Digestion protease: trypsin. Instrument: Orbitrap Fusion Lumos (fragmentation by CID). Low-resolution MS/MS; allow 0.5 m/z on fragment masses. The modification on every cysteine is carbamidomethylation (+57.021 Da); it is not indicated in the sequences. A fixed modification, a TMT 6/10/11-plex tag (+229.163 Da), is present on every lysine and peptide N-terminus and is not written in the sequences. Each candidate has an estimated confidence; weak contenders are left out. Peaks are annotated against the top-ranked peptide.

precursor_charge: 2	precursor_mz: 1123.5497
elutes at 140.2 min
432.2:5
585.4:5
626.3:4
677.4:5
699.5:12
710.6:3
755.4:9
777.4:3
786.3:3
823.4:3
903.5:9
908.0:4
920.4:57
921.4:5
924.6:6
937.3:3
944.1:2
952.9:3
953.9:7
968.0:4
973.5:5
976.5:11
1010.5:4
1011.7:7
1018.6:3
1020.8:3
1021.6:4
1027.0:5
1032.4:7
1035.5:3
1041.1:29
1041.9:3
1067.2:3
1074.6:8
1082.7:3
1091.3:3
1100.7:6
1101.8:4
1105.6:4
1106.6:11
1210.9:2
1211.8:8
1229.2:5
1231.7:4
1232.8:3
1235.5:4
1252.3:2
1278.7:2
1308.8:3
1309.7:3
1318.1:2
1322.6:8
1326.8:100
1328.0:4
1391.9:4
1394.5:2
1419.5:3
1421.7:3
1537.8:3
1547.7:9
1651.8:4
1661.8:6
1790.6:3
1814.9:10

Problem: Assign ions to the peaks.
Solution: 1326.8 (b10) | 920.4 (y7) | 1041.1 (b16^2) | 699.5 (b4) | 976.5 (b15^2) | 1106.6 (b8-18) | 1814.9 (b14) | 903.5 (y7-17) | 1547.7 (y13) | 1322.6 (y11) | 1211.8 (b9) | 1011.7 (b7) | 1661.8 (y14) | 924.6 (b6) | 585.4 (b3) | 432.2 (y3) | 921.4 (y7 13C) | 1651.8 (b13) | 1235.5 (y10) | 823.4 (y6) | 1308.8 (b10-18) | 1035.5 (y8) | 1537.8 (b12)

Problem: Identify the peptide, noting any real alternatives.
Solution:
- ILENPQSLSDPNNYHEF: very high

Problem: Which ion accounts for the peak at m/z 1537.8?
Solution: m/z 1537.8, ion b12, the first 12 residues (ILENPQSLSDPN), charge 1+.

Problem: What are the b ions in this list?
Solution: b3, b4, b6, b7, b9, b10, b12, b13, b14, b15 and b16.

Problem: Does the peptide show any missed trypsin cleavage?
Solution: Missed cleavages: none.

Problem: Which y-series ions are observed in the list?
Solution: y3, y6, y7, y8, y10, y11, y13 and y14.